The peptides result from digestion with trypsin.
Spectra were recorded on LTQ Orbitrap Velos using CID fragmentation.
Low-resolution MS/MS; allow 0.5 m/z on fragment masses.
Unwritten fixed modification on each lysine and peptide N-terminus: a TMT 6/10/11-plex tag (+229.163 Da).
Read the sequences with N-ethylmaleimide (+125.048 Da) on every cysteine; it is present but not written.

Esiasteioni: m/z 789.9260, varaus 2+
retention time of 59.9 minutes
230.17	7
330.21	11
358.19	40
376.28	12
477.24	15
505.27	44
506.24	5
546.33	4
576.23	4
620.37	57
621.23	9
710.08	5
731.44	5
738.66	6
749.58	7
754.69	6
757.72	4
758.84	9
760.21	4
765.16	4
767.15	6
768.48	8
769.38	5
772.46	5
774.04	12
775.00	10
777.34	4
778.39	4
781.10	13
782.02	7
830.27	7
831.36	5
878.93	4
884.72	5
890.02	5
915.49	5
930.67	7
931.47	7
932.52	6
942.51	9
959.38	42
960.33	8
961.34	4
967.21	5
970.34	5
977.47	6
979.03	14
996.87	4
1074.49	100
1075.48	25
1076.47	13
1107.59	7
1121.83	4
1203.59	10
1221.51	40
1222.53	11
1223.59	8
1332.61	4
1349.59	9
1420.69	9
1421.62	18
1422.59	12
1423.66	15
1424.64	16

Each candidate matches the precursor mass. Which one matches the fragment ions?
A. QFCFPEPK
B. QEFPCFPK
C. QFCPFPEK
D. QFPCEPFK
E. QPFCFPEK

D, sequence QFPCEPFK. b and y ions matched: 7 for A, 8 for B, 9 for C, 11 for D and 9 for E.

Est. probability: 0.99
Identified fragments: 330.21 a1 | 358.19 b1 | 376.28 y1 | 477.24 a2 | 505.27 b2 | 620.37 y3 | 621.23 y3 iso1 | 731.44 y4-H2O | 781.10 prec-H2O++ | 830.27 b4 | 942.51 b5-NH3 | 959.38 b5 | 960.33 b5 iso1 | 977.47 y5 | 1074.49 y6 | 1075.48 y6 iso1 | 1203.59 b7 | 1221.51 y7 | 1222.53 y7 iso1